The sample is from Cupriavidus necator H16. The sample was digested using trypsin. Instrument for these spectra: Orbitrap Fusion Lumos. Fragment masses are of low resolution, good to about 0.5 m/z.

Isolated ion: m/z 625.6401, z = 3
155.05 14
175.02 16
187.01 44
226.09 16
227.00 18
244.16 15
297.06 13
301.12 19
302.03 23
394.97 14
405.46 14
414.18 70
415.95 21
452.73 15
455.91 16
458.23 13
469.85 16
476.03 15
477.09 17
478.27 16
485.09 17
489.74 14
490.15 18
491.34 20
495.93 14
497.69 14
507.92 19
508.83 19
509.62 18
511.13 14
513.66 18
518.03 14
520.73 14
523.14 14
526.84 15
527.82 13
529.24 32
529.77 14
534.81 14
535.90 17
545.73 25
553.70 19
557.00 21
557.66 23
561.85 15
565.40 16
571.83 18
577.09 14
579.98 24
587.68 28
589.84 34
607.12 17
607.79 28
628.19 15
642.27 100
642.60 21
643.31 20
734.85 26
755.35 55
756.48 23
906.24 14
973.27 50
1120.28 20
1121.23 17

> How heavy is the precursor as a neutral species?
Applying (m/z − 1.00728) × 3 yields 1873.898 Da.

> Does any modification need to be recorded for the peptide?
Yes, report oxidation on M10.

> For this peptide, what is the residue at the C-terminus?
K = lysine.

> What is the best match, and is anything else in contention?
DVKDVADDDM[+15.9949]ILDIGPK
Confidence: confident

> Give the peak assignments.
[(642.27, "y6"), (414.18, "y4"), (755.35, "y7"), (973.27, "b9"), (187.01, "a2"), (529.24, "y5"), (756.48, "y7 isotope"), (1120.28, "b10"), (301.12, "y3"), (1121.23, "b10 isotope"), (226.09, "y2-H2O"), (628.19, "b6"), (244.16, "y2"), (458.23, "b4")]

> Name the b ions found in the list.
b4, b6, b9 and b10.

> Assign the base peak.
The annotation at m/z 642.27 is y6, which stands for the last 6 residues (LDIGPK), charge 1+.